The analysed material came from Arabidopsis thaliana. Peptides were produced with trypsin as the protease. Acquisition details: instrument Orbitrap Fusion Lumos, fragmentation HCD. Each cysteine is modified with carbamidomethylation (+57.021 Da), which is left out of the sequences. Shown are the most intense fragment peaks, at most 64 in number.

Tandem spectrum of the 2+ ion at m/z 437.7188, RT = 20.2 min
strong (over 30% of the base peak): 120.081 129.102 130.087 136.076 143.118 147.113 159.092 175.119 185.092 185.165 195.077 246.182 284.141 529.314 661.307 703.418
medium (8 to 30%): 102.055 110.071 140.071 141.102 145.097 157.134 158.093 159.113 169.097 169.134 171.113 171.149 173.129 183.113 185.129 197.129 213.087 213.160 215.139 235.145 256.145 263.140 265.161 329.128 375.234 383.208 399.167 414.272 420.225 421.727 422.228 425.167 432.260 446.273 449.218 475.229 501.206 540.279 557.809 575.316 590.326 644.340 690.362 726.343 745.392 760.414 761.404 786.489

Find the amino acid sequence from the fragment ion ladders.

With a charge of 2+, the precursor at m/z 437.7188 amounts to 873.423 Da as a neutral molecule.

In the y series, reading runs from the C-terminus and begins at water plus a proton (19.018):
y1 147.113: +128.095 = K
y2 246.182: +99.069 = V
y3 432.260: +186.078 = W
y4 529.314: +97.054 = P
y5 644.340: +115.026 = D
y6 745.392: +101.052 = T
Mass difference, last y ion to MH+: 129.04 = E

The spectrum is assigned to ETDPWVK, calculated mass 873.423 Da.

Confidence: almost certain, 99%
What each peak is: y4 at 529.31; y1-H2O at 129.10; y1 at 147.11; imm. W at 159.09; y2 at 246.18; y1-NH3 at 130.09; y4^2 at 265.16; y3 at 432.26; a1 at 102.06; b2-H2O at 213.09; y6 at 745.39; int(PWV) at 383.21; y5 at 644.34; b4-H2O at 425.17; int(DPW) at 399.17